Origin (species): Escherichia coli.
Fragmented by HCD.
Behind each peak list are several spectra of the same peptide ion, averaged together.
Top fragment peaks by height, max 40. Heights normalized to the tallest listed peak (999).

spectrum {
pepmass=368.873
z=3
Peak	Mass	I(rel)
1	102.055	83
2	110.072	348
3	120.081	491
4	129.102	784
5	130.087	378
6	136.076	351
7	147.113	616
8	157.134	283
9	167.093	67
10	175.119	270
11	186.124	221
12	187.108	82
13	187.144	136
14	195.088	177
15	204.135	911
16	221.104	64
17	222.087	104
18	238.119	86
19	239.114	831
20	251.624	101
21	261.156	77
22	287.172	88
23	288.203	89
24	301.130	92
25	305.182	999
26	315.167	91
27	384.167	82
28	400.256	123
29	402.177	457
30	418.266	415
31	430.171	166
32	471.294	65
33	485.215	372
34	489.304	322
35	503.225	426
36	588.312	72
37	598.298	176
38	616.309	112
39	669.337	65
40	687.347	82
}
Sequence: THYTLALTGK
ID confidence: 0.99
Other contenders: none found
Chemical formula: C50H81N13O15
From protein: 4-aminobutyrate aminotransferase GabT (gabT, P22256)
Residues the ladder does not order: T1-H2
Marked peaks: 110.072 -> H immonium, 129.102 -> y1-18, 130.087 -> y1-17, 136.076 -> Y immonium, 147.113 -> y1, 186.124 -> y2-18, 187.108 -> y2-17, 204.135 -> y2, 221.104 -> b2-18, 239.114 -> b2, 287.172 -> y3-18, 301.130 -> internal HY, 305.182 -> y3, 384.167 -> b3-18, 400.256 -> y4-18, 402.177 -> b3, 418.266 -> y4, 471.294 -> y5-18, 485.215 -> b4-18, 489.304 -> y5, 503.225 -> b4, 588.312 -> a5, 598.298 -> b5-18, 616.309 -> b5, 669.337 -> b6-18, 687.347 -> b6